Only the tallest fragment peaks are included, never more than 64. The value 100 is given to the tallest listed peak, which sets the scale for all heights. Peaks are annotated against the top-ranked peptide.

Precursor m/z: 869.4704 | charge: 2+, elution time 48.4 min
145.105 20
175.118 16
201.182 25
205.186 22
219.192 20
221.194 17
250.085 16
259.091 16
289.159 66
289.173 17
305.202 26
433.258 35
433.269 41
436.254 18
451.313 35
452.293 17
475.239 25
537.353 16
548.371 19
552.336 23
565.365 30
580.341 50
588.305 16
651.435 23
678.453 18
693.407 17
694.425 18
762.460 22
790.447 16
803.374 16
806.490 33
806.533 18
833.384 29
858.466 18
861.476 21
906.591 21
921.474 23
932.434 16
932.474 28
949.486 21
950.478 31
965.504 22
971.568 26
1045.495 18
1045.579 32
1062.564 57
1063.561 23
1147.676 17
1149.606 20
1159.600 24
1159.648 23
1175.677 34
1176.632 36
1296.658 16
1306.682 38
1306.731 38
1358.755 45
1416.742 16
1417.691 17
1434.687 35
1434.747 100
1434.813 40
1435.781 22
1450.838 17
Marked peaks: 175.118: y_1+ +R, 289.159: y_2+ +N, 588.305: y_5+ +ALD, 833.384: y_7+ +MN, 932.474: y_8+ +V, 433.269: b_1+ +(itraq8)-Q, 580.341: b_2+ +F, 552.336: a_2+
Sequences that fit:
1. (itraq8)-QFILVMNALDNR 90%
Calculated monoisotopic mass: 1736.9550 Da
Mass error: -16.6 ppm
Bond coverage: 7 of 11
Protein: SUMO-activating enzyme subunit 2 (UBA2, A0ABI7XL37)
Organism: Felis catus
Observed mass: 1736.926 Da
Stretches of unproven order: M6-N7, A8-D10

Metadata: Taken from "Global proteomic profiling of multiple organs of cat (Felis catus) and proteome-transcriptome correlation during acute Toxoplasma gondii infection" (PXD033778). The sample was obtained from Felis catus. Recorded for this sample: time: 7 days post-infection. The digesting enzyme was trypsin. Spectra were acquired on TripleTOF 5600.